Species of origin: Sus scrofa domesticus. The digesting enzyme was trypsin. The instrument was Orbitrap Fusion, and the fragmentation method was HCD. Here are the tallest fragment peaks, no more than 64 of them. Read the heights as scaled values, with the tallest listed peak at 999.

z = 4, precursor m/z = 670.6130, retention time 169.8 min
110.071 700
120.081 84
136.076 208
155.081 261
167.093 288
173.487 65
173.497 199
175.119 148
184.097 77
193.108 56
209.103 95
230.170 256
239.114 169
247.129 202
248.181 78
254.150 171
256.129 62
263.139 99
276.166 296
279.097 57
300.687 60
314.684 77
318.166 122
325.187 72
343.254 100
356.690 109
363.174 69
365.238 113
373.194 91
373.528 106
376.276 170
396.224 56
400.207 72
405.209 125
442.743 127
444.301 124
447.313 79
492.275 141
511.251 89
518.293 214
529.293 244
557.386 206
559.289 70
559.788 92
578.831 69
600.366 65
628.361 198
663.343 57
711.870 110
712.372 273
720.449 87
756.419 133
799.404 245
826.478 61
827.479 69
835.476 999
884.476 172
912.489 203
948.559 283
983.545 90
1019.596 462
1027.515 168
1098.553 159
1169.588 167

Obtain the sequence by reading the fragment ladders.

Precursor record: m/z 670.6130 | charge 4+ | neutral mass 2678.423 Da.

y fragments, read from the C-terminus, starting with one water and one proton (19.018):
y1 175.119: +156.101 = R
y2 276.166: +101.047 = T
y3 405.209: +129.043 = E
y4 518.293: +113.084 = L/I
y5 712.372: +194.079 = H(+57.02)
y6 799.404: +87.032 = S
y7 912.489: +113.085 = L/I
y8 1027.515: +115.026 = D
y9 1098.553: +71.038 = A
y10 1169.588: +71.035 = A
What is left from the last y ion to MH+: 1509.84 = an unread stretch

Starting from a proton (1.007), the b series reads from the N-terminus:
b1 343.254: +342.247 = L/I with the terminal +229.16
b2 444.301: +101.047 = T
b3 557.386: +113.085 = L/I
b4 720.449: +163.063 = Y
b5 835.476: +115.027 = D
b6 948.559: +113.083 = L/I
b7 1019.596: +71.037 = A

Across the two ladders, b 1019.596 to the complement of y 1169.588: 491.25 = an unread stretch

These steps get as far as [TMT6plex]-LTLYDLA<491.25>AADLSH[Carbamidomethyl]LETR, leaving the gaps open. Read L as L or I.

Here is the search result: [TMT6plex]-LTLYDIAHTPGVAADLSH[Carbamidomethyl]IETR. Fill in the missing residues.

The gap of 491.25 is HTPGV, calculated 491.249.
The peptide's calculated mass is 2678.423 Da.

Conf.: 0.90
Ion assignments: 110.071 Imm-H, 136.076 Imm-Y, 155.081 internal PG, 175.119 y_1, 209.103 internal AH, 230.170 whole tag, 239.114 internal HT, 254.150 internal PGV, 256.129 internal TPG, 276.166 y_2, 279.097 internal YD, 325.187 internal PGVA, 343.254 b_1, 356.690 y_5(2+), 396.224 internal PGVAA, 400.207 y_6(2+), 405.209 y_3, 444.301 b_2, 511.251 internal PGVAAD, 518.293 y_4, 557.386 b_3, 559.788 y_20(4+), 578.831 b_8(2+), 663.343 y_12(2+), 711.870 y_13(2+), 712.372 y_5, 720.449 b_4, 799.404 y_6, 835.476 b_5, 884.476 b_15(2+), 912.489 y_7, 948.559 b_6, 1019.596 b_7, 1027.515 y_8, 1098.553 y_9, 1169.588 y_10